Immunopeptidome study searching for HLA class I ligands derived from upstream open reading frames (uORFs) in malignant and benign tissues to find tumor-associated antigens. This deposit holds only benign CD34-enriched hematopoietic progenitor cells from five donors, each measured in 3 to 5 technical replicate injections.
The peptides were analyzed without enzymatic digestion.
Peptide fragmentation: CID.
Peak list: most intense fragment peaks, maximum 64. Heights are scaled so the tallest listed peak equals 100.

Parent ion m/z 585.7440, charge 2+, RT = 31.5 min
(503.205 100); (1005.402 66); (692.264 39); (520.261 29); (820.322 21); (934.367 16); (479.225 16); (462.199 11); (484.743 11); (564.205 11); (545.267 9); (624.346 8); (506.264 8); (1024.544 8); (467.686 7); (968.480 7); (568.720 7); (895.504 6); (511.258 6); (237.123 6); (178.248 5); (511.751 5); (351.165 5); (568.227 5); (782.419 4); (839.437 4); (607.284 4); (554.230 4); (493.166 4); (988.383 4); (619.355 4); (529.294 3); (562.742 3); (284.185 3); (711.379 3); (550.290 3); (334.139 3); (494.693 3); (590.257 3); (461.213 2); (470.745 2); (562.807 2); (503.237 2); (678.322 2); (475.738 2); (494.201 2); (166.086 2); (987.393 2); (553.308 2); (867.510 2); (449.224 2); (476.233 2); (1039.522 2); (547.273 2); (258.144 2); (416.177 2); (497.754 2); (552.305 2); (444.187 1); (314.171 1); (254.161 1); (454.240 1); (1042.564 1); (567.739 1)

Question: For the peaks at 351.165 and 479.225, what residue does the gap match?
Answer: It works out to 128.060, which fits glutamine (Q) (residue mass 128.059).

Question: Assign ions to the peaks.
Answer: y1 +F = 166.09, y2 +A = 237.12, y3 +N = 351.17, y4 +Q = 479.23, y5 +Q = 607.28, y6 +A = 678.32, b4 = 493.17, b5 +A = 564.21, b6 +Q = 692.26, b7 +Q = 820.32, b8 +N = 934.37, b8++ = 467.69, b9 +A = 1005.40, b9++ = 503.21, y3-NH3 = 334.14, y4-H2O = 461.21, y4-NH3 = 462.20, y5-NH3 = 590.26, b9-H2O = 987.39, b9-NH3 = 988.38, b9-H2O++ = 494.20, b9-NH3++ = 494.69

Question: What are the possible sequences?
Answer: [Gln->pyro-Glu]-QHDEAQQNAF 0.99
Probable co-eluting peptide: APREGISQEAL, charge 2, m/z 585.81; its peaks: b4 = 454.24, y5 = 547.27, b6 = 624.35, b7 = 711.38, b8 = 839.44, b9 = 968.48, b10 = 1039.52